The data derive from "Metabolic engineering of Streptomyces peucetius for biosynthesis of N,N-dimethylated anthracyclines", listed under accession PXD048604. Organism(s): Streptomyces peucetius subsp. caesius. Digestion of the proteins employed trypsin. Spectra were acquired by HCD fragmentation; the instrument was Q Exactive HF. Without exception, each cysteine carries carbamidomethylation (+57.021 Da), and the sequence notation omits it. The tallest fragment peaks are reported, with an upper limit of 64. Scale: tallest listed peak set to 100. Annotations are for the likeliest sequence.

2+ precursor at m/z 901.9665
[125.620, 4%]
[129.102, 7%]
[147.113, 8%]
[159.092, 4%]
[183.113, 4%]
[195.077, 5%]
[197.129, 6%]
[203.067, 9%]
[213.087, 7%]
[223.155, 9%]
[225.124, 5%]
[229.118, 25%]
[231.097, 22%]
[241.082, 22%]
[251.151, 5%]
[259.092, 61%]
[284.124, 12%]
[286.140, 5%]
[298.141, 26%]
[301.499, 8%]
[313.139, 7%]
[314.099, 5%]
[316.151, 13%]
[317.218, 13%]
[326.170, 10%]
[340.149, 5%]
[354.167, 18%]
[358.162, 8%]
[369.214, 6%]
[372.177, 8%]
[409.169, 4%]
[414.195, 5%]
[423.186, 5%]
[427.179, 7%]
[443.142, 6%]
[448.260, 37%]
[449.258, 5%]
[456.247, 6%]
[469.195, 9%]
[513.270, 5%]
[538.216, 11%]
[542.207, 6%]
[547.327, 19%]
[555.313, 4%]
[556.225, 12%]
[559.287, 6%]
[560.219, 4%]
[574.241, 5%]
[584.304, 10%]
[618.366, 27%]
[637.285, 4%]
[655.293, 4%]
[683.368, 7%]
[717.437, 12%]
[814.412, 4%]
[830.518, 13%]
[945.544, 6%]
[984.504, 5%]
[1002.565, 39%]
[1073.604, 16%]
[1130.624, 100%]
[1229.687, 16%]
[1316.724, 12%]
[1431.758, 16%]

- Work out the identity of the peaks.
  {"y1 +K": 147.113, "y3 +GL": 317.218, "y4 +M": 448.260, "y5 +V": 547.327, "y6 +A": 618.366, "y7 +V": 717.437, "y8 +I": 830.518, "y9 +D": 945.544, "y10 +G": 1002.565, "y11 +A": 1073.604, "y12 +G": 1130.624, "y13 +V": 1229.687, "y14 +S": 1316.724, "y15 +D": 1431.758, "b2 +EE": 259.092, "b3 +I": 372.177, "b5 +DS": 574.241, "y1-H2O": 129.102, "b2-H2O": 241.082, "b3-H2O": 354.167, "b4-H2O": 469.195, "b5-H2O": 556.225, "b6-H2O": 655.293, "a2": 231.097, "int DS": 203.067, "int ID": 229.118, "int GDI": 286.140, "int IDS-H2O": 298.141, "int IDS": 316.151, "int EID-H2O": 340.149, "int EID": 358.162}

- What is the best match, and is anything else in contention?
  EEIDSVGAGDIVAVMGLK
P(correct): 99%
Also possible: none close

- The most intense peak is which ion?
  Assignment for m/z 1130.624: y12, i.e. the last 12 residues (GAGDIVAVMGLK), charge 1+.